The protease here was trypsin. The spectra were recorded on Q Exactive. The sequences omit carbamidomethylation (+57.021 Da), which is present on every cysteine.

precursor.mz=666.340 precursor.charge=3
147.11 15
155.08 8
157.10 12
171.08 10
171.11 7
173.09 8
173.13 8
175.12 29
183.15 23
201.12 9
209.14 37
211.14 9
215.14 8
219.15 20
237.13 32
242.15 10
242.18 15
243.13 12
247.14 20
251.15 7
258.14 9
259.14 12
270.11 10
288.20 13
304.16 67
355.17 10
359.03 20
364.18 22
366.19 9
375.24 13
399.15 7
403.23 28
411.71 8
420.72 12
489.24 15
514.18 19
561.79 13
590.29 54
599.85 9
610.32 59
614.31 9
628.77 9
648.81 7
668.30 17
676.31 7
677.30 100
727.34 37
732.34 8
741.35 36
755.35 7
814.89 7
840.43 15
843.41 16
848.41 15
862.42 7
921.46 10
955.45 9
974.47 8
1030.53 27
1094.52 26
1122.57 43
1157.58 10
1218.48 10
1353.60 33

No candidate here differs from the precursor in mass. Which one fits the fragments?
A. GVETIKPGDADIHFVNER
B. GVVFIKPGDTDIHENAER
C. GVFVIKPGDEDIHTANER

GVFVIKPGDEDIHTANER (C).

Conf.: confident, 98%
Fragment matches: int(PG) = 155.08; b2 = 157.10; int(TA) = 173.09; y1 = 175.12; int(VF-28) = 219.15; int(IK) = 242.18; int(VF) = 247.14; int(IH) = 251.15; int(PGD) = 270.11; b3 = 304.16; y6-18(2+) = 355.17; y6(2+) = 364.18; a4 = 375.24; int(PGDE) = 399.15; b4 = 403.23; y7-18(2+) = 411.71; y7(2+) = 420.72; y4 = 489.24; int(PGDED) = 514.18; y5 = 590.29; y16(3+) = 614.31; y11(2+) = 628.77; y12-18(2+) = 668.30; y12(2+) = 677.30; y6 = 727.34; y13-18(2+) = 732.34; y13(2+) = 741.35; y7 = 840.43; y8 = 955.45; b11 = 1157.58; y12 = 1353.60